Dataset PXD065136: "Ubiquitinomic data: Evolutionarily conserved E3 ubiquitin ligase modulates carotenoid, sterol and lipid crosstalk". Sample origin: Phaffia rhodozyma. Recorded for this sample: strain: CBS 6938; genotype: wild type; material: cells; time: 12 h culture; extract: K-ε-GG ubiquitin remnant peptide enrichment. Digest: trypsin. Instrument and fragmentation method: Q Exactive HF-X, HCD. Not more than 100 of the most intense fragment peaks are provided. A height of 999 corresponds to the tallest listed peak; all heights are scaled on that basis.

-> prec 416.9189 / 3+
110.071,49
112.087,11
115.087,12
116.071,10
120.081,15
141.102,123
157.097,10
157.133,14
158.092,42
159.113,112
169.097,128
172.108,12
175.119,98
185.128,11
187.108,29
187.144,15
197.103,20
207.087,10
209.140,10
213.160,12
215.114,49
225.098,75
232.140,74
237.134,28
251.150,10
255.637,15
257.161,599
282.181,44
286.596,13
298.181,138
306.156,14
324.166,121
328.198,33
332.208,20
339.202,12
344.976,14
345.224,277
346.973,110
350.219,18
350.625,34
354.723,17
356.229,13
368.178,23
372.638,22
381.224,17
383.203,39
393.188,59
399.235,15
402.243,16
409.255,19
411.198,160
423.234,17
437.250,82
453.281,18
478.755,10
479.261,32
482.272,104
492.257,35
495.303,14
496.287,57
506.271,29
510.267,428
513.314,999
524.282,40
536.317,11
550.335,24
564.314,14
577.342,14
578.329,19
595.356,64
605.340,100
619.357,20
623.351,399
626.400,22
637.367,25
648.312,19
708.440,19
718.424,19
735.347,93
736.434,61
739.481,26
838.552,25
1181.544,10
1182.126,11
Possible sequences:
- SVSHVLIPALGR | 90%
- SVHSVLIPALGR | 10%
The order of two neighbouring residues is in doubt.
PTMs: none | Calculated monoisotopic mass: 1247.7350 Da | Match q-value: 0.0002 | Species: Phaffia rhodozyma | Neutral mass: 1247.735 Da | Residues whose order the peaks leave open: S1-V2, S3-H4, P8-A9
Labelled peaks under the best match:
y1 +R: 175.119
y2 +G: 232.140
y3 +L: 345.224
y5 +PA: 513.314
y5^2+: 257.161
y6 +I: 626.400
y7 +L: 739.481
y8 +V: 838.552
b2 +SV: 187.108
b4 +SH: 411.198
b5 +V: 510.267
b5^2+: 255.637
b6 +L: 623.351
b7 +I: 736.434
y1-NH3: 158.092
y2-NH3: 215.114
y3-NH3: 328.198
y4-NH3: 399.235
y5-NH3: 496.287
b2-H2O: 169.097
b4-H2O: 393.188
b5-H2O: 492.257
b6-H2O: 605.340
b7-H2O: 718.424
a2: 159.113
a4: 383.203
a5: 482.272
a6: 595.356
a7: 708.440
int AL-CO: 157.133
int AL: 185.128
int SH-CO: 197.103
int SH-H2O: 207.087
int HV-CO: 209.140
int VL: 213.160
int SH: 225.098
int HV: 237.134
int IPA: 282.181
int VSH-H2O: 306.156
int VSH: 324.166
int PALG: 339.202
int HVL: 350.219
int VSHV: 423.234
int SHVL: 437.250
imm. H: 110.071
imm. R-NH3: 112.087